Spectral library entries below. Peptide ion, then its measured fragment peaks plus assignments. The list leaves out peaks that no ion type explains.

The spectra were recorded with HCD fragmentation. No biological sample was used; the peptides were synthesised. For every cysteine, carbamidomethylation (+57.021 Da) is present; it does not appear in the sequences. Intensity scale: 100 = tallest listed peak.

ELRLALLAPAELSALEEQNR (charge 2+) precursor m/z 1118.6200
1) 1540.808 (I=23) "y14"
2) 1427.732 (I=28) "y13"
3) 1357.694 (I=56) "y12 13C"
4) 1356.686 (I=52) "y12"
5) 1339.655 (I=15) "y12-NH3"
6) 1178.698 (I=17) "b11 13C"
7) 1177.691 (I=15) "b11"
8) 1110.109 (I=100) "prec-NH3++"
9) 1109.608 (I=53) "prec-H2O++"
10) 1054.594 (I=83) "y19++ 13C"
11) 1054.092 (I=52) "y19++"
12) 946.455 (I=15) "y8"
13) 880.569 (I=35) "b8"
14) 852.571 (I=14) "a8"
15) 809.525 (I=18) "b7"
16) 781.530 (I=15) "a7"
17) 696.452 (I=12) "b6"
18) 679.418 (I=16) "b6-NH3"
19) 566.332 (I=39) "b5-NH3"
20) 546.261 (I=34) "y4"
21) 495.289 (I=12) "b4-NH3"
22) 417.221 (I=42) "y3"
23) 411.222 (I=14) "PAEL internal"
24) 399.233 (I=22) "b3"
25) 272.135 (I=20) "y2-NH3"
26) 225.123 (I=12) "b2-H2O"
27) 215.139 (I=17) "a2"
28) 175.119 (I=55) "y1"
Est. probability: 99%

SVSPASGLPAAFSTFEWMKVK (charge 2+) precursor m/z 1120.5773
1) 1798.938 (I=4) "y16"
2) 1711.868 (I=10) "y15"
3) 1541.784 (I=100) "y13"
4) 1444.736 (I=5) "y12"
5) 1374.680 (I=5) "y11 13C"
6) 1373.681 (I=5) "y11"
7) 1302.657 (I=12) "y10"
8) 1155.587 (I=9) "y9"
9) 1112.061 (I=23) "prec-NH3++"
10) 1111.578 (I=14) "prec-H2O++"
11) 1085.551 (I=6) "b12"
12) 1028.027 (I=45) "y19++ 13C"
13) 1027.532 (I=23) "y19++"
14) 984.508 (I=74) "y18++ 13C"
15) 984.006 (I=53) "y18++"
16) 967.497 (I=4) "y7"
17) 899.967 (I=6) "y16++"
18) 856.452 (I=5) "y15++"
19) 771.898 (I=10) "y13++ 13C"
20) 771.391 (I=10) "y13++"
21) 699.365 (I=31) "b8"
22) 691.400 (I=7) "y5"
23) 681.357 (I=31) "b8-H2O"
24) 671.372 (I=10) "a8"
25) 586.282 (I=7) "b7"
26) 568.273 (I=6) "b7-H2O"
27) 511.246 (I=4) "b6-H2O"
28) 426.234 (I=16) "PASGL internal"
29) 374.278 (I=4) "y3"
30) 274.139 (I=6) "b3"
31) 256.129 (I=9) "b3-H2O"
Est. probability: 99%

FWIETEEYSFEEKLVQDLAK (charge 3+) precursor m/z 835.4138
1) 1406.756 (I=2) "y12"
2) 1179.096 (I=5) "y19++"
3) 1086.044 (I=100) "y18++"
4) 1077.041 (I=5) "y18-H2O++"
5) 1043.608 (I=2) "y9"
6) 1029.500 (I=62) "y17++"
7) 1020.493 (I=9) "y17-H2O++"
8) 964.981 (I=31) "y16++"
9) 849.938 (I=7) "y14++"
10) 829.408 (I=2) "prec-H2O+++"
11) 785.417 (I=6) "y13++"
12) 703.885 (I=3) "y12++"
13) 673.388 (I=3) "y6"
14) 576.285 (I=4) "b4"
15) 574.319 (I=3) "y5"
16) 447.238 (I=7) "b3"
17) 334.155 (I=66) "b2"
18) 331.234 (I=4) "y3"
19) 306.160 (I=33) "a2"
20) 300.172 (I=2) "WI internal"
21) 272.176 (I=4) "WI-CO internal"
22) 218.150 (I=3) "y2"
23) 159.092 (I=3) "imm(W)"
24) 147.113 (I=3) "y1"
25) 136.075 (I=2) "imm(Y)"
26) 129.102 (I=2) "y1-H2O"
27) 120.081 (I=14) "imm(F)"
Est. probability: 99%